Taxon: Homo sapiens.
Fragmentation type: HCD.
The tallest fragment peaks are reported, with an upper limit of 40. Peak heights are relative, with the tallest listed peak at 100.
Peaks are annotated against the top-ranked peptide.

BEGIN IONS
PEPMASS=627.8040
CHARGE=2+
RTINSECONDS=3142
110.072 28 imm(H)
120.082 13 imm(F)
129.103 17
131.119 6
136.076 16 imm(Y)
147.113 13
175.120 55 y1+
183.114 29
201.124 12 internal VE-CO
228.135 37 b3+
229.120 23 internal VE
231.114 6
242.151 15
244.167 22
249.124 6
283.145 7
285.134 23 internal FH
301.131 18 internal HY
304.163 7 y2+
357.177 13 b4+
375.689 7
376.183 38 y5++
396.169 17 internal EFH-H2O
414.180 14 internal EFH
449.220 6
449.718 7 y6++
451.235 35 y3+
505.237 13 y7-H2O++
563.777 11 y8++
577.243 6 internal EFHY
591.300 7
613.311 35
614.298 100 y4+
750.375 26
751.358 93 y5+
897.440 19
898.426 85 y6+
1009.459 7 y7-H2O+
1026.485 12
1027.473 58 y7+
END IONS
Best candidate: GAVEFHYFQ(deam)R
Assignment confidence: almost certain
Modifications: deamidation on Q9
Molecular formula: C59H79N15O16
Calculated mass: 1253.5829 Da
Error: +8.4 ppm
Source protein: tRNA:m(4)X modification enzyme TRM13 homolog (TRMT13, Q9NUP7)
Residues: 357-366
Organism: Homo sapiens
Neutral mass: 1253.593 Da